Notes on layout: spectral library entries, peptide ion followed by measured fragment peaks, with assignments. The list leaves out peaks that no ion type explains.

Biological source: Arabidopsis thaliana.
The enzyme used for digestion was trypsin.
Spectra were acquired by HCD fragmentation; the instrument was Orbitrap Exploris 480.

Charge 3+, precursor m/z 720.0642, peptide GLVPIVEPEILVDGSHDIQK
> picco 129.102 int. 30 (y1-H2O)
> picco 130.087 int. 45 (y1-NH3)
> picco 143.118 int. 70 (a2)
> picco 147.113 int. 90 (y1)
> picco 171.113 int. 90 (b2)
> picco 270.182 int. 21 (b3)
> picco 630.341 int. 26 (y17³⁺)
> picco 640.343 int. 13 (y5)
> picco 725.882 int. 100 (y13²⁺)
> picco 781.398 int. 19 (y14-H2O²⁺)
> picco 784.396 int. 53 (y7)
> picco 790.404 int. 17 (y14²⁺)
> picco 839.937 int. 31 (y15²⁺)
> picco 899.423 int. 93 (y8)
> picco 945.007 int. 26 (y17²⁺)
> picco 998.492 int. 66 (y9)
> picco 1111.578 int. 56 (y10)
> picco 1224.656 int. 19 (y11)
> picco 1450.756 int. 89 (y13)
> picco 1579.799 int. 16 (y14)
Certainty: 0.99